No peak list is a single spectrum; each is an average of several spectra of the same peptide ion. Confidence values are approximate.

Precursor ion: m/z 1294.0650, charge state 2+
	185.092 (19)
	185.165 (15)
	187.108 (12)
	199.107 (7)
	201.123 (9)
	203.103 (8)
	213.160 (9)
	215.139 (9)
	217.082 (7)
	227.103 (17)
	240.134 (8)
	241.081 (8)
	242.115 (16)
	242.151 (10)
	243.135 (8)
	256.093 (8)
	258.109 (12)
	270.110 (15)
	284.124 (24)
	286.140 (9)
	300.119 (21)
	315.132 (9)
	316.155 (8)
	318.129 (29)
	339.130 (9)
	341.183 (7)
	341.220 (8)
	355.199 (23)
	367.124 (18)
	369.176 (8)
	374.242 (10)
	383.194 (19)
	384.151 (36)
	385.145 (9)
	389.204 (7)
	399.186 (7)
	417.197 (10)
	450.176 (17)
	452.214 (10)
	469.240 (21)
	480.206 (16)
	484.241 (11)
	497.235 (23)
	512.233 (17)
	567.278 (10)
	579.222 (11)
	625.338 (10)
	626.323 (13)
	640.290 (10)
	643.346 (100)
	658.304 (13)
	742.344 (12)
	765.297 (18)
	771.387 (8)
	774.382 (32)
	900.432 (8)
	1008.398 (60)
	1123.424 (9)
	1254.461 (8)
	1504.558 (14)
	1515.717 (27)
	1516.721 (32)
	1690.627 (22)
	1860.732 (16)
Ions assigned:
ion	m/z
y3	450.176
y4	579.222
y5	765.297
y7	1008.398
y8	1123.424
y9	1254.461
y11	1504.558
y13	1690.627
y15	1860.732
b2	213.160
b3	341.220
a2	185.165
int. QEG	315.132
Leading candidate: VLQEGSLGLGESYMDGWWEC[Carbamidomethyl]DR - very strong
Modifications: carbamidomethylation on C20
Matched intensity: 21%
Cleavages seen: 11 of 21
Protein: Cyclopropane-fatty-acyl-phospholipid synthase (cfa, P0A9H7)
Protein positions: 50-71

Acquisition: Organism(s): Escherichia coli. Dissociation method: HCD.